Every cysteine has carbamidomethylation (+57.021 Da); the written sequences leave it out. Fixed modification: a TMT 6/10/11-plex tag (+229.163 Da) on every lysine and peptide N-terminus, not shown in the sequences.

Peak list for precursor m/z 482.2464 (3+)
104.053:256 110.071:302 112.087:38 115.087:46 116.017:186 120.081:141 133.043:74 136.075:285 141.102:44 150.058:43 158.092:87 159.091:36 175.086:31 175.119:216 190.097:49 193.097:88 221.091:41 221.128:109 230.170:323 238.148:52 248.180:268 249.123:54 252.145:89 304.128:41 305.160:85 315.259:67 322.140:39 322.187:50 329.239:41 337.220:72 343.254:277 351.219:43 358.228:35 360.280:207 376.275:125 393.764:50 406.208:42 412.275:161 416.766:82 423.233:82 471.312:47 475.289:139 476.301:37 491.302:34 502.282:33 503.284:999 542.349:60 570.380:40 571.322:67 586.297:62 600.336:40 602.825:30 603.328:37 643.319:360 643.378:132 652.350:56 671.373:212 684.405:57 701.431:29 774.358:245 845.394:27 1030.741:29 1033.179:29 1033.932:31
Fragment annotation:
| m/z | ion |
|---|---|
| 503.28 | b2+ |
| 643.32 | y5+ |
| 230.17 | intact tag |
| 136.08 | imm(Y) |
| 343.25 | b1+ |
| 104.05 | imm(M) |
| 774.36 | y6+ |
| 175.12 | y1+ |
| 671.37 | b4+ |
| 120.08 | imm(F) |
| 475.29 | a2+ |
| 643.38 | a4+ |
| 221.13 | internal TF-CO |
| 193.10 | internal GY-CO |
| 158.09 | y1-NH3+ |
| 305.16 | y2-NH3+ |
| 423.23 | y3+ |
| 133.04 | imm(C(cam)) |
| 315.26 | a1+ |
| 586.30 | y4+ |
| 249.12 | internal TF |
| 322.19 | y2+ |
| 406.21 | y3-NH3+ |
| 221.09 | internal GY |
| 304.13 | internal GYT-H2O |
| 600.34 | b3+ |
| 322.14 | internal GYT |
| 112.09 | imm(R-NH3) |
| 845.39 | y7+ |
Suggested sequence: LCPAMGYTFR - firm
Modified residues: only the fixed ones | Monoisotopic mass: 1443.7206 Da | Error: -2.2 ppm | Cleavages seen: 9 of 9 | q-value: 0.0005 | Organism: Mus musculus | Neutral mass: 1443.717 Da | Residues the ladder does not order: none

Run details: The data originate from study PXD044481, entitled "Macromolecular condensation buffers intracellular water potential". Organism: Mus musculus. Recorded for this sample: material: primary lung fibroblasts; tmt channels: control, hypoosmotic, hyperosmotic, low temperature, high temperature (duplicates) mixed in one run. Peptides were generated by digestion with trypsin. Fragmentation: HCD; instrument: Q Exactive.